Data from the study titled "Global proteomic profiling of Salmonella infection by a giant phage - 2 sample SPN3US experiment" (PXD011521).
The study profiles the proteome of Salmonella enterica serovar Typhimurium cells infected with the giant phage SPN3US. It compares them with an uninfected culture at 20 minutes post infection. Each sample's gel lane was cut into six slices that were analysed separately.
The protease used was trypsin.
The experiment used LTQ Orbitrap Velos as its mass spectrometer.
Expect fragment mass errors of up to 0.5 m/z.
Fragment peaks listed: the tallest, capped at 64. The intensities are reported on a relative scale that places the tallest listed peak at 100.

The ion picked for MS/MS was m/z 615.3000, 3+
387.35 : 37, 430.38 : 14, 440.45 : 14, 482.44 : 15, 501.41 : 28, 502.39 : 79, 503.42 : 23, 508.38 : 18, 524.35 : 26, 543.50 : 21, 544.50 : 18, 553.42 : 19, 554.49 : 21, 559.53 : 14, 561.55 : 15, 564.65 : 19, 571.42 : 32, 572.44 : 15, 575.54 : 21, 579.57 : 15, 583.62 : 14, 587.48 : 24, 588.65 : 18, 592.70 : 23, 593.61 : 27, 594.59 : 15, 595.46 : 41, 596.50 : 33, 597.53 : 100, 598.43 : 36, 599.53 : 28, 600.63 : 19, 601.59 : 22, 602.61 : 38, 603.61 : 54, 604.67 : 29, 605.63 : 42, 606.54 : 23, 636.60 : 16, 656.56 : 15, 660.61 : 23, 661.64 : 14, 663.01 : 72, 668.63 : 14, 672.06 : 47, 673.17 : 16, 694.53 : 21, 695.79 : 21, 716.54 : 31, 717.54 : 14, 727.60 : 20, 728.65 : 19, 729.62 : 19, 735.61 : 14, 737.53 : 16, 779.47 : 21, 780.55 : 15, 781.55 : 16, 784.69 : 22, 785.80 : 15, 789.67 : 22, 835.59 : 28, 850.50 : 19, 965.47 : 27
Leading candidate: FTTEEEIDYTIDLVR (90%)
Calculated monoisotopic mass: 1842.8887 Da
Intensity explained: 26%
Labelled peaks:
y(3)	387.35
y(7)²⁺	440.45
y(4)	502.39
y(4) M+1	503.42
y(9)²⁺	554.49
b(11)-H2O²⁺	663.01
b(11)²⁺	672.06
y(6)	716.54
y(6) M+1	717.54
b(12)²⁺	729.62
b(14)²⁺	835.59
b(7)	850.50
b(8)	965.47